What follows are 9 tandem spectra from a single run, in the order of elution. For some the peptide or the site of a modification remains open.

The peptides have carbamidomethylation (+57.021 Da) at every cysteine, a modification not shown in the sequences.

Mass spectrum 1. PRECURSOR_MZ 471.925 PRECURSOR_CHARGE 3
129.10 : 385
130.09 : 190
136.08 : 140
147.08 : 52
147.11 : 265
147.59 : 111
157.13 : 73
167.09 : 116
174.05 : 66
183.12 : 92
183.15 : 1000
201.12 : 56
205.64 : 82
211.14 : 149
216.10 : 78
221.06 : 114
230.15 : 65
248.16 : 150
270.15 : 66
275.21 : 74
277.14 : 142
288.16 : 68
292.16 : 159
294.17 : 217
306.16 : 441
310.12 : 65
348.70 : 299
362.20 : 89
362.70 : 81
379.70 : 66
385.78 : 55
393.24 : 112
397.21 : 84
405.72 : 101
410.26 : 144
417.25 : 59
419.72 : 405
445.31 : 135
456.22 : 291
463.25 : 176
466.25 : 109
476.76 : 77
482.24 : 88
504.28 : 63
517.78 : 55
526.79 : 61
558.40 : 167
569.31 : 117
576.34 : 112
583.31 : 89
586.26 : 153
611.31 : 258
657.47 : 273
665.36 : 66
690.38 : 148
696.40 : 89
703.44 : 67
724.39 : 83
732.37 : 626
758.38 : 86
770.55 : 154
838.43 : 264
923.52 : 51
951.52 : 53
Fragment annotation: 147.11 y1, 248.16 y2, 362.20 y3, 463.25 y4, 576.34 y5, 690.38 y6, 294.17 b2, 147.59 b2²⁺, 393.24 b3, 611.31 b4, 306.16 b4²⁺, 724.39 b5, 362.70 b5²⁺, 838.43 b6, 419.72 b6²⁺, 951.52 b7, 526.79 b8²⁺, 129.10 y1-H2O, 130.09 y1-NH3, 230.15 y2-H2O, 277.14 b2-NH3, 517.78 b8-H2O²⁺, 583.31 a4, 696.40 a5, 923.52 a7, 466.25 precursor-NH3³⁺
Candidate peptides:
- HRVW[Dioxidation]INLTNTK: 90%
Neutral mass: 1412.753 Da

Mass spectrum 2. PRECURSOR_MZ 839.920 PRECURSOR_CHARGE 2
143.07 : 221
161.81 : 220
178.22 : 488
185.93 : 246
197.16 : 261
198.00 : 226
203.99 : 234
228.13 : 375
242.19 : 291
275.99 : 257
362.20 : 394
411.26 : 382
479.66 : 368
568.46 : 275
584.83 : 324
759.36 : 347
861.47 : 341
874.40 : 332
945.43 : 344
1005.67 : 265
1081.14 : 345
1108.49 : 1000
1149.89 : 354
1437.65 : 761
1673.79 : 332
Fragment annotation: 362.20 y3, 759.36 y6, 874.40 y7, 945.43 y8, 1108.49 y9, 1437.65 y12, 242.19 b2
Candidate peptides:
- KITEVYADSYFNTK: 90%
Neutral mass: 1677.825 Da

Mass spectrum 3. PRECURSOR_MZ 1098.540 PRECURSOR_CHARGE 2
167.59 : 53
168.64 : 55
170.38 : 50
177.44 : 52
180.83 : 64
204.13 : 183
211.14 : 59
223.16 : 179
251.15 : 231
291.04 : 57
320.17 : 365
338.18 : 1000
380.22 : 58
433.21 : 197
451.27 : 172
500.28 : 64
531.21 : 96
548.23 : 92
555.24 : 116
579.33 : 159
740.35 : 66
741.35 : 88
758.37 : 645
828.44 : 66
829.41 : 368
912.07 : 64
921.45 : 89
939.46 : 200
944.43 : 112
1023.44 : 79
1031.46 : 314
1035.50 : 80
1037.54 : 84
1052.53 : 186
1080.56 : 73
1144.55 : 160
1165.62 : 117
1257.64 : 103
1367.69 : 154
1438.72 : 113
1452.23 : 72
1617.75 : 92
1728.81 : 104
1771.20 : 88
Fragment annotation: 204.13 y2, 433.21 y4, 548.23 y5, 758.37 y7, 829.41 y8, 944.43 y9, 1031.46 y10, 1144.55 y11, 1257.64 y12, 1617.75 y16, 338.18 b3, 451.27 b4, 579.33 b5, 939.46 b9, 1052.53 b10, 1165.62 b11, 1367.69 b13, 1438.72 b14, 531.21 y5-NH3, 740.35 y7-H2O, 741.35 y7-NH3, 1728.81 y17-NH3, 320.17 b3-H2O, 921.45 b9-H2O, 1035.50 b10-NH3, 211.14 internal PL, 223.16 internal IH-CO, 251.15 internal IH, 555.24 internal PLDNN[Deamidated]
Candidate peptides:
- SIHIQSGSEIISDAPLDNN[Deamidated]GK: 95%
Neutral mass: 2195.065 Da

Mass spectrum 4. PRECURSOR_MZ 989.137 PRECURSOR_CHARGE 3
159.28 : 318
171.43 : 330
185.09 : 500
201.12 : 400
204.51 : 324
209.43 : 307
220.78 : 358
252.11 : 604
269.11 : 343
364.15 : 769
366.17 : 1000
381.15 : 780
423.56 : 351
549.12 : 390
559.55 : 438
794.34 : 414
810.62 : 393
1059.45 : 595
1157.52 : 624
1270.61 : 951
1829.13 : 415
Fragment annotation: 269.11 y2, 366.17 y3, 252.11 b2, 381.15 b3, 794.34 b7, 1157.52 b10, 1270.61 b11, 185.09 internal PS
Candidate peptides:
- NHEVEANTYVLKPGDQFGGSQITNPSY: 90%
Neutral mass: 2964.389 Da

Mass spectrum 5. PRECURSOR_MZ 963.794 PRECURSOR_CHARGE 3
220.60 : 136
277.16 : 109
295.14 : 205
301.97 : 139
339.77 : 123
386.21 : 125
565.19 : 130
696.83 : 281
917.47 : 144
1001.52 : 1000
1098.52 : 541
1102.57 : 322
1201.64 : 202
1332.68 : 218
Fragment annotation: 1001.52 y10, 1102.57 y11, 1201.64 y12, 1332.68 y13, 1098.52 b10, 696.83 b13-H2O²⁺, 277.16 internal YL
Candidate peptides:
- PVTNSHAYLDPNTM[Oxidation]MVTPSAASAGWVR: 50%
- PVTNSHAYLDPNTMM[Oxidation]VTPSAASAGWVR: 5%
- anything else: 45%
Neutral mass: 2888.360 Da

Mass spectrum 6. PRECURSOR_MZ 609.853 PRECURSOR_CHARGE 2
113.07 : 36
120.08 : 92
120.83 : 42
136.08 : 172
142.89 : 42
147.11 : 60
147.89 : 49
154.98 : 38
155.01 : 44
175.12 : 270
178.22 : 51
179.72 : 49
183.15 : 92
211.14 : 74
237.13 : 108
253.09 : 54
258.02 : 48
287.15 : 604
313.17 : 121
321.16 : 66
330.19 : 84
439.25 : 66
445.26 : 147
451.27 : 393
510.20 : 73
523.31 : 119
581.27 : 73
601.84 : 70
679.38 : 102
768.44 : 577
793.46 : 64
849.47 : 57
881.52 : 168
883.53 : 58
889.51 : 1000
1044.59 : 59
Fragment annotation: 175.12 y1, 451.27 y3, 679.38 y5, 889.51 y7, 445.26 y7²⁺, 523.31 y8²⁺, 330.19 b2, 768.44 b6, 881.52 b7, 1044.59 b8, 321.16 y2-NH3, 313.17 b2-NH3, 183.15 internal PL-CO, 211.14 internal PL, 439.25 internal PLID, 120.08 imm F, 136.08 imm Y
Candidate peptides:
- [Delta:H(2)C(2)]-FRPLIDLYR: 80%
- anything else: 20%
Neutral mass: 1217.691 Da

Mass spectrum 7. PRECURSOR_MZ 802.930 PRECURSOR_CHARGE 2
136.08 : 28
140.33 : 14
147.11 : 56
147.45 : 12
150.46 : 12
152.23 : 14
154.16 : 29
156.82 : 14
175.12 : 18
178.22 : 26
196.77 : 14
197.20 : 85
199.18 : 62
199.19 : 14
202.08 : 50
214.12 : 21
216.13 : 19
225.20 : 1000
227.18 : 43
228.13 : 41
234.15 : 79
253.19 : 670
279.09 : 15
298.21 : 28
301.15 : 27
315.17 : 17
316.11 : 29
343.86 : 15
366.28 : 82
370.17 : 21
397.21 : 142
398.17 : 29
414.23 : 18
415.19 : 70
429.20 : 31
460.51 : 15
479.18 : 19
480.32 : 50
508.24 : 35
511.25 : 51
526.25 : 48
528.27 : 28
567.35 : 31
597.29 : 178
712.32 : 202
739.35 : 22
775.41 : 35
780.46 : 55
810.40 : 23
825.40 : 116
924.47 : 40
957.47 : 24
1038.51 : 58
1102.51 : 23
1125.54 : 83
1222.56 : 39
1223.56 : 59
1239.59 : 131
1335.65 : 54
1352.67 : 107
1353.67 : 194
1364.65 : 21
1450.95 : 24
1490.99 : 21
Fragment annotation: 147.11 y1, 234.15 y2, 397.21 y3, 526.25 y4, 597.29 y5, 712.32 y6, 825.40 y7, 924.47 y8, 1038.51 y9, 1125.54 y10, 1239.59 y11, 1352.67 y12, 253.19 b2, 366.28 b3, 480.32 b4, 567.35 b5, 780.46 b7, 216.13 y2-H2O, 508.24 y4-H2O, 1222.56 y11-NH3, 1335.65 y12-NH3, 225.20 a2, 199.18 internal LL-CO, 202.08 internal NS, 214.12 internal NV, 227.18 internal LL, 228.13 internal LN, 301.15 internal SNV, 315.17 internal LNS, 414.23 internal SNVI, 415.19 internal NSNV, 429.20 internal IDAE, 479.18 internal DAEY, 136.08 imm Y, 1223.56 y11-NH3+i
Candidate peptides:
- [Delta:H(2)C(2)]-ILLNSNVIDAEYSK: 85%
- anything else: 15%
Neutral mass: 1603.845 Da

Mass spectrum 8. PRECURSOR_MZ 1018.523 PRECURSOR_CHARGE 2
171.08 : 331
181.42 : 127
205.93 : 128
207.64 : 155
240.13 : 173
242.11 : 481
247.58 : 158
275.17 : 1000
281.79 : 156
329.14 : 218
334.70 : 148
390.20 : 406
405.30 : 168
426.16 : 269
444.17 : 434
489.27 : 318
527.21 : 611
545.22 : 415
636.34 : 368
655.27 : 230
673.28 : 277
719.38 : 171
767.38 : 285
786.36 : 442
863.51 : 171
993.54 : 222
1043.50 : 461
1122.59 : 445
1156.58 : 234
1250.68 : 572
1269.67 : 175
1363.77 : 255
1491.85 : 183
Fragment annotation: 275.17 y3, 390.20 y4, 489.27 y5, 636.34 y6, 767.38 y7, 993.54 y9, 1122.59 y10, 1250.68 y11, 1363.77 y12, 171.08 b2, 242.11 b3, 329.14 b4, 444.17 b5, 545.22 b6, 673.28 b7, 786.36 b8, 1043.50 b10, 1156.58 b11, 1269.67 b12, 426.16 b5-H2O, 527.21 b6-H2O, 655.27 b7-H2O
Candidate peptides:
- [Delta:H(2)C(2)]-SGASDTQIKELLMFVDGAK: 90%
Neutral mass: 2035.031 Da

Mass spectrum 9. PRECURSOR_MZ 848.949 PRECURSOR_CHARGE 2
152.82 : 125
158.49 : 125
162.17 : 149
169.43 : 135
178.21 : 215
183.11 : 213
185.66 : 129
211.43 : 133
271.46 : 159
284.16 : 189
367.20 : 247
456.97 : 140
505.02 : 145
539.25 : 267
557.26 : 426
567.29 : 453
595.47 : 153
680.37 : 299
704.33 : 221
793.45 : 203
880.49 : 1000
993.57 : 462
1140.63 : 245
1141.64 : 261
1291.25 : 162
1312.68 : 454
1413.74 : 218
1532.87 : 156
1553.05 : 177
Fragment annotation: 567.29 y5, 680.37 y6, 793.45 y7, 880.49 y8, 993.57 y9, 1140.63 y10, 1312.68 y12, 1413.74 y13, 183.11 b2, 284.16 b3, 557.26 b6, 704.33 b7, 367.20 b4-H2O, 539.25 b6-H2O, 1141.64 y10+i
Candidate peptides:
- [Delta:H(2)C(2)]-VGTTGDFISLLGTAYR: 90%
Neutral mass: 1695.883 Da

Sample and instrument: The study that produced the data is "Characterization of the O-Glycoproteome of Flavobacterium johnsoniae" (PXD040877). Sampled organism(s): Flavobacterium johnsoniae UW101. Experimental condition: strain: UW101; extract: SDS-PAGE gel bands, trypsin digest. Protein digestion was performed with trypsin. The instrument in this experiment was Orbitrap Fusion Lumos.